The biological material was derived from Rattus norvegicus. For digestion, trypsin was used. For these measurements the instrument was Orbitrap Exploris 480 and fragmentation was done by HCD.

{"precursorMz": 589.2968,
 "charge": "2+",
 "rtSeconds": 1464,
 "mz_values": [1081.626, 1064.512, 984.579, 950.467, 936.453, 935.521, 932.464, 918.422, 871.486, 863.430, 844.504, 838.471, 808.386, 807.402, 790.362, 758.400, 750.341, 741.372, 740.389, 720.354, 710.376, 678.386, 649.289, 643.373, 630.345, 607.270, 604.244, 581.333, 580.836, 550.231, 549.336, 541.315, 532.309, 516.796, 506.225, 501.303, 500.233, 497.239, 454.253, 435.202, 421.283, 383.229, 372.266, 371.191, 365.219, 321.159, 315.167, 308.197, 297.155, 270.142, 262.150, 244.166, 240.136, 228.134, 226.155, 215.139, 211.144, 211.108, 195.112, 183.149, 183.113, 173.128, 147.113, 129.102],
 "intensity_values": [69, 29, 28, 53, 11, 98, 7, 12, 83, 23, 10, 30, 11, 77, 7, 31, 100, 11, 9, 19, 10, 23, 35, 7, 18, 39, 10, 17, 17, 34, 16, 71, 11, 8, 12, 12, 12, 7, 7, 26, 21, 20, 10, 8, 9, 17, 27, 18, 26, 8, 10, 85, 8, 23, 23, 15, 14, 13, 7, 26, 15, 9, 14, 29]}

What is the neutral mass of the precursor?
Computed: 1176.579 Da. Method: (m/z − 1.00728) × 2.

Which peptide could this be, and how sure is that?
INSITVDNC[Propionamide]K
Chance of being right: 90%

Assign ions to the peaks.
147.11 y(1), 321.16 y(2), 435.20 y(3), 550.23 y(4), 750.34 y(6), 863.43 y(7), 950.47 y(8), 1064.51 y(9), 228.13 b(2), 315.17 b(3), 129.10 y(1)-H2O, 211.11 b(2)-NH3, 297.16 b(3)-H2O